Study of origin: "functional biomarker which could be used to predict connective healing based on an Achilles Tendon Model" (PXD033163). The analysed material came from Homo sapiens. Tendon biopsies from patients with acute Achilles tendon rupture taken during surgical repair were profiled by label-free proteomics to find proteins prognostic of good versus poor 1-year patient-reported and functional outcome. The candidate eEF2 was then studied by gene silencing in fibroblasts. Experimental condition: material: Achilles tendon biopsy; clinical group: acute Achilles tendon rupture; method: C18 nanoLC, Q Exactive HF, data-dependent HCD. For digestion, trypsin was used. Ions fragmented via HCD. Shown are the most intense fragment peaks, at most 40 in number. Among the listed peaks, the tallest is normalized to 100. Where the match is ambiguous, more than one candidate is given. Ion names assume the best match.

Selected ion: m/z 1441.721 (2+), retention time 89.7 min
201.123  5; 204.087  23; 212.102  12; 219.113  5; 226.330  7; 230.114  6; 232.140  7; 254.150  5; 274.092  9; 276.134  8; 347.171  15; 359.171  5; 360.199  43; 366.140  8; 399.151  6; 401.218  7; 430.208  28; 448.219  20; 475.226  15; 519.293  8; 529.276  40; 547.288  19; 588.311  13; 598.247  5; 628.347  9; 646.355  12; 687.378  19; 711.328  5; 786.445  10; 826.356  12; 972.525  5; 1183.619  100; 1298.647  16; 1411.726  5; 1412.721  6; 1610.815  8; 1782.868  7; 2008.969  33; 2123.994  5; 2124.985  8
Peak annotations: 232.140 y2; 360.199 y3; 475.226 y4; 588.311 y5; 687.378 y6; 786.445 y7; 972.525 y8; 1183.619 y10; 1298.647 y11; 1411.726 y12; 1610.815 y14; 1782.868 y16; 2008.969 y18; 2123.994 y19; 219.113 b2; 347.171 b3; 448.219 b4; 547.288 b5; 646.355 b6; 430.208 b4-H2O; 529.276 b5-H2O; 628.347 b6-H2O; 519.293 a5; 201.123 TV internal; 212.102 PN internal; 230.114 QT internal; 276.134 FQ internal; 399.151 DPEG internal; 598.247 PEGDAQ internal; 1412.721 y12+i; 2124.985 y19+i
Best match: AFQTVVLDPEGDAQIDPNWVVLN(deam)QGR
How sure: 0.98
Mods: deamidation on N23 | Theoretical neutral mass: 2881.4246 Da | Explained intensity: 86% | Protein match: Cartilage oligomeric matrix protein (COMP, P49747) | Protein's organism: Homo sapiens | Precursor neutral mass: 2881.427 Da